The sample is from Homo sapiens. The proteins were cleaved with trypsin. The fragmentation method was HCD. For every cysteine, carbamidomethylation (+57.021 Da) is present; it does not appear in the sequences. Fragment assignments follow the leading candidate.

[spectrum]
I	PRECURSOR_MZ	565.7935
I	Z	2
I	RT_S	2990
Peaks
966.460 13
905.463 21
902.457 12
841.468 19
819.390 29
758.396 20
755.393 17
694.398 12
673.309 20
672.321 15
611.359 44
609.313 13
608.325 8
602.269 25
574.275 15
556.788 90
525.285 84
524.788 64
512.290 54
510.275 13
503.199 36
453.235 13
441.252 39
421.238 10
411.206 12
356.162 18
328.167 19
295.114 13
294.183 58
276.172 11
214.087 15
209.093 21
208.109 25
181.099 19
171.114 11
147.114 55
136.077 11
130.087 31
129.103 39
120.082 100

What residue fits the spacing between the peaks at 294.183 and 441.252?
A gap of 147.069 fits phenylalanine (F), residue mass 147.068.

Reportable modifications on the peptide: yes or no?
Yes, the peptide is modified: oxidation on M4.

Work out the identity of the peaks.
147.114 y1+
294.183 y2+
441.252 y3+
512.290 y4+
611.359 y5+
758.396 y6+
905.463 y7+
453.235 y7++
129.103 y1-H2O+
130.087 y1-NH3+
276.172 y2-H2O+
694.398 y6-CH4SO+
841.468 y7-CH4SO+
421.238 y7-CH4SO++
208.109 b2-H2O+
209.093 b2-NH3+
356.162 b3-NH3+
503.199 b4-NH3+
602.269 b5-NH3+
672.321 b6-H2O+
673.309 b6-NH3+
819.390 b7-H2O+
966.460 b8-H2O+
556.788 precursor-H2O++
171.114 internal VA
295.114 internal FM[Oxidation]
120.082 F immonium

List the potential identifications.
QPFM[Oxidation]VAFFK
Certainty: 99%

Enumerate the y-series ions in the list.
y1, y2, y3, y4, y5, y6 and y7.

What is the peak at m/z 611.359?
m/z 611.359 is labelled y5+, which refers to the last 5 residues (VAFFK), charge 1+.